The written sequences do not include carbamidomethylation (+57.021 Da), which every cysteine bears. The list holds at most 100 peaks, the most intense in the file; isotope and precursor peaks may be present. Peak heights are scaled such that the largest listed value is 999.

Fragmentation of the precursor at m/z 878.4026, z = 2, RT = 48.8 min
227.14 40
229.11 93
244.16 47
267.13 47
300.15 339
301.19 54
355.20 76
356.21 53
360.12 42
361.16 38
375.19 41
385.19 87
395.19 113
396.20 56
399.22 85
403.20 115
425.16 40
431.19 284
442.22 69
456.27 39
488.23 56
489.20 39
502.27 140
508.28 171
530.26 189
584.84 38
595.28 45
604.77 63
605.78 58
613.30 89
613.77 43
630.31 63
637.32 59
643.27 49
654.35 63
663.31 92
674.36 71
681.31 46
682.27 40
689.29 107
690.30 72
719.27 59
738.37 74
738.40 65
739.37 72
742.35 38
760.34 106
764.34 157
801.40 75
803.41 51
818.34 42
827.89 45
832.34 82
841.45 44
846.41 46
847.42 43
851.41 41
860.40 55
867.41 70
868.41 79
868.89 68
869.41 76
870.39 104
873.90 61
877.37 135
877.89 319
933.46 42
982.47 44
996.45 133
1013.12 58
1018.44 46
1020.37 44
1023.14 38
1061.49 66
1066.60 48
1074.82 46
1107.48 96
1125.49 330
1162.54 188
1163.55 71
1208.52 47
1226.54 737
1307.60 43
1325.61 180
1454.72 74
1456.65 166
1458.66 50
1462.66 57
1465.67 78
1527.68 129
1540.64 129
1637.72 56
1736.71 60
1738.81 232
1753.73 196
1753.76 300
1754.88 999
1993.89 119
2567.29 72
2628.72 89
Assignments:
395.19	y3 +TM[Oxidation]K
508.28	y4 +I
637.32	y5 +E
738.37	y6 +T
867.41	y7 +E
996.45	y8 +E
1125.49	y9 +E
1226.54	y10 +T
613.77	y10^2
1325.61	y11 +V
663.31	y11^2
1456.65	y12 +M
1527.68	y13 +A
764.34	y13^2
229.11	b2 +VE
300.15	b3 +A
431.19	b4 +M
530.26	b5 +V
760.34	b7 +TE
1018.44	b9 +EE
1462.66	b13
803.41	y7-64
1061.49	y9-64
1107.48	y9-18
1162.54	y10-64
1208.52	y10-18
604.77	y10-18^2
1307.60	y11-18
613.30	b6-18
742.35	b7-18
403.20	a4
502.27	a5
846.41	p-64^2
1163.55	y10-64 isotope
Candidate: VEAMVTEEETEITM[Oxidation]K - 99%
Calculated monoisotopic mass: 1754.7954 Da; Bonds covered: 12 of 14; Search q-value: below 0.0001; Precursor neutral mass: 1754.791 Da

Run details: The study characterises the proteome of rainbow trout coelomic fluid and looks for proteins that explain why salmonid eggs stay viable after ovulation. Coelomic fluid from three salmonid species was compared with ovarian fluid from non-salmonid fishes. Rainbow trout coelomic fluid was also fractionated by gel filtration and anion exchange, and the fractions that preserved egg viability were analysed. For digestion, trypsin was used. Instrument | timsTOF Pro.